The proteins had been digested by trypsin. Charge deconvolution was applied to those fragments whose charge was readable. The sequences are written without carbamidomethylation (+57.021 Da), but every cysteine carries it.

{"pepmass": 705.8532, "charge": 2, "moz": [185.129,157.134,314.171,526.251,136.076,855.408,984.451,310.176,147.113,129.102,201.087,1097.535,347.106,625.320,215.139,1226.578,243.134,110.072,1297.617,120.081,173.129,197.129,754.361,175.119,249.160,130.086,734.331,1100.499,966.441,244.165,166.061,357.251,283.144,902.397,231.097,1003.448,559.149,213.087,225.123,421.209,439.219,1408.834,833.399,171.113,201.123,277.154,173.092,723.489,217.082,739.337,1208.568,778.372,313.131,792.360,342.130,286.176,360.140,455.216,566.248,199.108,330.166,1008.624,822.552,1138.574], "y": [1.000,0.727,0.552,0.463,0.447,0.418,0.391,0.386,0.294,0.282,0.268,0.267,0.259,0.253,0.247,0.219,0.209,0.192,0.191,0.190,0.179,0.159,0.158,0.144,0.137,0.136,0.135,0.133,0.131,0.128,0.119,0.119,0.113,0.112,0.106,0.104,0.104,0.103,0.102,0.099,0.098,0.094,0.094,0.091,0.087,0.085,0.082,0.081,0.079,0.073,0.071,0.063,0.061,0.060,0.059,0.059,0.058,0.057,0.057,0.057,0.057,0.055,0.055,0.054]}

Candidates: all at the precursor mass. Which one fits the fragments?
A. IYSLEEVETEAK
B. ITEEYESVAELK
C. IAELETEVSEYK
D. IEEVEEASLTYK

C
Match counts for b and y ions: 3 for A, 3 for B, 13 for C and 4 for D.

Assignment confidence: confident, 99%
Fragment assignments:
ion	m/z
y(1)+ +K	147.113
y(2)+ +Y	310.176
y(3)+ +E	439.219
y(4)+ +S	526.251
y(5)+ +V	625.320
y(6)+ +E	754.361
y(7)+ +T	855.408
y(8)+ +E	984.451
y(9)+ +L	1097.535
y(10)+ +E	1226.578
y(11)+ +A	1297.617
b(2)+ +IA	185.129
b(3)+ +E	314.171
y(1)-H2O+	129.102
y(1)-NH3+	130.086
y(3)-H2O+	421.209
y(8)-H2O+	966.441
y(10)-H2O+	1208.568
a(2)+	157.134
a(3)+	286.176
internal AE-CO	173.092
internal AE	201.087
internal ET-H2O	213.087
internal EL-CO	215.139
internal SE	217.082
internal EL-H2O	225.123
internal ET	231.097
internal EL	243.134
internal TEV	330.166
internal ETE-H2O	342.130
internal ETE	360.140
immonium Y	136.076